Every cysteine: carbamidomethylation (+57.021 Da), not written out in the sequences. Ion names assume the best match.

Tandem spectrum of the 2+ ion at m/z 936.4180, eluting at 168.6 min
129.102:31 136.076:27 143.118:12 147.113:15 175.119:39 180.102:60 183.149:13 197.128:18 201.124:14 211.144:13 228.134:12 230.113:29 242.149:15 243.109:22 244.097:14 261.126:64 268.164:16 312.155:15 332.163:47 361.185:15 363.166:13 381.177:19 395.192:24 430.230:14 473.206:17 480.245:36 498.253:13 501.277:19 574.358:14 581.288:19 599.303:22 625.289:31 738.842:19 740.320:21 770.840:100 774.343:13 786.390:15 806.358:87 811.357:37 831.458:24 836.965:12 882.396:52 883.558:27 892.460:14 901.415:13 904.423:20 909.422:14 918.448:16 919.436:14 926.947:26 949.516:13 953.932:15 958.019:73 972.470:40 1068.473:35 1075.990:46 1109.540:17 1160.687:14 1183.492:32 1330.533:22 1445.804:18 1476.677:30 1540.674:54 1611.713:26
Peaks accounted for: y1 +R (175.12); y3 +GE (361.19); y5 +TY (625.29); y6 +D (740.32); y7 +A (811.36); y8 +A (882.40); y9 +W (1068.47); y10 +D (1183.49); y11 +M(ox) (1330.53); y13 +PL (1540.67); y13^2 (770.84); y14 +A (1611.71); y14^2 (806.36); b2 +LM(ox) (261.13); b3 +A (332.16); y13-CH4SO (1476.68); y13-CH4SO^2 (738.84); b2-CH4SO (197.13); b3-CH4SO (268.16); precursor-CH4SO^2 (904.42); internal-PL-CO (183.15); internal-PL (211.14); internal-PLM(ox)D (473.21); imm(Y) (136.08)
Best match: LM(ox)APLM(ox)DWAADTYGER [99%]
Elemental formula: C81H122N20O27S2; Calculated mass: 1870.8230 Da; Matched intensity: 49%; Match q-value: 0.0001; Measured neutral mass: 1870.821 Da

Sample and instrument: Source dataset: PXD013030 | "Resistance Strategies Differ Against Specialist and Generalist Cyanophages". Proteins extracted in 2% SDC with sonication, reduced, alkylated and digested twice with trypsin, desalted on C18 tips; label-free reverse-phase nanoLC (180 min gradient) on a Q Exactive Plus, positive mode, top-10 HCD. Sample conditions: organism: Synechococcus; treatment: cyanophage infection. Enzymatic digestion was performed using trypsin. The fragments were produced by HCD.